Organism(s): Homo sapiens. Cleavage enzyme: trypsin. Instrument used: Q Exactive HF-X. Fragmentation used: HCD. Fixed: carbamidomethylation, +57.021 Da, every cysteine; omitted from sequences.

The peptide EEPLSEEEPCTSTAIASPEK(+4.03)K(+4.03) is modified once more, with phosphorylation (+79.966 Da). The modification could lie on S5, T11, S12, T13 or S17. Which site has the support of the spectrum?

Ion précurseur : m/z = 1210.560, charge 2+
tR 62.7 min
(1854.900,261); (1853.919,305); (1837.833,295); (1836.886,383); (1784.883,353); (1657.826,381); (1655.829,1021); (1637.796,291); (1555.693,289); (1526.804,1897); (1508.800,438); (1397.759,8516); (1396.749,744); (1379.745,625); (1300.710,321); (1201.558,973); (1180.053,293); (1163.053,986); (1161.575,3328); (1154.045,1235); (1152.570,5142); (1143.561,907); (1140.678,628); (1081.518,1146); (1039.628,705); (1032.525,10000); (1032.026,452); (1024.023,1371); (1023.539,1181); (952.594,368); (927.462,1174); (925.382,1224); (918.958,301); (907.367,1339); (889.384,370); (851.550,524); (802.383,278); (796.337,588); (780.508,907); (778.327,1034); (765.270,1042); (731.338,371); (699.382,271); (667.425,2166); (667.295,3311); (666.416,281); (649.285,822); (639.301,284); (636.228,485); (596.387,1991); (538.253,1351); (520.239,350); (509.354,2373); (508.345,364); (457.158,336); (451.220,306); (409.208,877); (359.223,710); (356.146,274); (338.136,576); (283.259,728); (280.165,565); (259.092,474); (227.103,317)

Site assignment: S5 (EEPLS(+79.97)EEEPCTSTAIASPEK(+4.03)K(+4.03)). A modification at S5 accounts for b6+ at 765.270, y13+ at 1397.759 and y14+ at 1526.804, whereas one at T11 does not. Ion evidence (b6+ at 765.270, y13+ at 1397.759 and y14+ at 1526.804) fits S5, not S12. Take b6+ at 765.270, y13+ at 1397.759 and y14+ at 1526.804: this evidence fits S5 and not T13.

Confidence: high, 99%
Peak assignments:
283.259	y2+
509.354	y4+
596.387	y5+
667.425	y6+
780.508	y7+
851.550	y8+
952.594	y9+
1039.628	y10+
1140.678	y11+
1300.710	y12+
1397.759	y13+
699.382	y13++
1526.804	y14+
1655.829	y15+
1784.883	y16+
1081.518	y19++
259.092	b2+
356.146	b3+
636.228	b5+
765.270	b6+
1379.745	y13-H2O+
1508.800	y14-H2O+
1853.919	y17-H3PO4+
927.462	y17-H3PO4++
1032.525	y19-H3PO4++
338.136	b3-H2O+
451.220	b4-H2O+
538.253	b5-H3PO4+
667.295	b6-H3PO4+
796.337	b7-H3PO4+
925.382	b8-H3PO4+
1161.575	parent-H3PO4++
1201.558	parent-H2O++
227.103	int EP
359.223	int PEK(+4.03)